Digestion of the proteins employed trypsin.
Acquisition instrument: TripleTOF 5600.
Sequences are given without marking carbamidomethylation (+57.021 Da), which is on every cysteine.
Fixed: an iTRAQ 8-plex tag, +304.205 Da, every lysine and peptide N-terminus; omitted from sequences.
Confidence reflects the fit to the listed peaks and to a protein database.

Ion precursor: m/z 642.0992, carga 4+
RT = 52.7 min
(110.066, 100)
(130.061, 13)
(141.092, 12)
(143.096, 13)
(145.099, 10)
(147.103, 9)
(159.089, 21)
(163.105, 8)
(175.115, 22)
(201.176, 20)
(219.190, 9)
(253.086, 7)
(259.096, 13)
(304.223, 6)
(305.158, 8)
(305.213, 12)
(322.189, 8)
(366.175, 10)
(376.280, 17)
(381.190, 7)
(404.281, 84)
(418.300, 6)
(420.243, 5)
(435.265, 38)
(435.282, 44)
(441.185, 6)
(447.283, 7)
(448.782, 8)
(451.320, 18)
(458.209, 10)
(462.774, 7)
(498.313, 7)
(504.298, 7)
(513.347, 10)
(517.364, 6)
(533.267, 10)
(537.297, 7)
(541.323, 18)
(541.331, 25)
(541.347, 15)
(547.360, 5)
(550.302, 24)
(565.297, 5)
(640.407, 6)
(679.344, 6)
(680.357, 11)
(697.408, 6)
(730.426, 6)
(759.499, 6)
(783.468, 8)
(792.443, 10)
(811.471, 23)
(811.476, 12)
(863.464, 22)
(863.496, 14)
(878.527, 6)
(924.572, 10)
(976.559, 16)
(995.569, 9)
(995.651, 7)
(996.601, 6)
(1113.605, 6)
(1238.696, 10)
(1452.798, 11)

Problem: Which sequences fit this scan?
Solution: {"VHVGNLAWGVDHLALEN[Deamidated]LFR": "98%"}

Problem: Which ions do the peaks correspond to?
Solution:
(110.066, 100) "?"
(130.061, 13) "?"
(141.092, 12) "?"
(143.096, 13) "?"
(145.099, 10) "?"
(147.103, 9) "?"
(159.089, 21) "imm. W"
(163.105, 8) "?"
(175.115, 22) "?"
(201.176, 20) "?"
(219.190, 9) "?"
(253.086, 7) "?"
(259.096, 13) "?"
(304.223, 6) "?"
(305.158, 8) "y2-NH3"
(305.213, 12) "whole tag"
(322.189, 8) "y2"
(366.175, 10) "DHL internal"
(376.280, 17) "a1"
(381.190, 7) "?"
(404.281, 84) "b1"
(418.300, 6) "?"
(420.243, 5) "?"
(435.265, 38) "y3"
(435.282, 44) "?"
(441.185, 6) "?"
(447.283, 7) "?"
(448.782, 8) "?"
(451.320, 18) "?"
(458.209, 10) "?"
(462.774, 7) "b6^2+"
(498.313, 7) "?"
(504.298, 7) "?"
(513.347, 10) "a2"
(517.364, 6) "?"
(533.267, 10) "y4-NH3"
(537.297, 7) "?"
(541.323, 18) "?"
(541.331, 25) "?"
(541.347, 15) "b2"
(547.360, 5) "?"
(550.302, 24) "y4"
(565.297, 5) "?"
(640.407, 6) "b3"
(679.344, 6) "y5"
(680.357, 11) "?"
(697.408, 6) "?"
(730.426, 6) "?"
(759.499, 6) "?"
(783.468, 8) "?"
(792.443, 10) "?"
(811.471, 23) "b5"
(811.476, 12) "?"
(863.464, 22) "y7"
(863.496, 14) "?"
(878.527, 6) "?"
(924.572, 10) "b6"
(976.559, 16) "y8"
(995.569, 9) "?"
(995.651, 7) "?"
(996.601, 6) "?"
(1113.605, 6) "y9"
(1238.696, 10) "b9"
(1452.798, 11) "b11"

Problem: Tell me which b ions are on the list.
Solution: b1, b2, b3, b5, b6, b9 and b11.

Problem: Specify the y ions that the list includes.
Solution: y2, y3, y4, y5, y7, y8 and y9.

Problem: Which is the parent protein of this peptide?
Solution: RRM domain-containing protein (Ahy_A02g005501, A0A445E6X1), residues 186 to 205.

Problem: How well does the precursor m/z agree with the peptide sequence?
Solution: The mass error is -5.0 ppm, as the calculated m/z is 642.1024.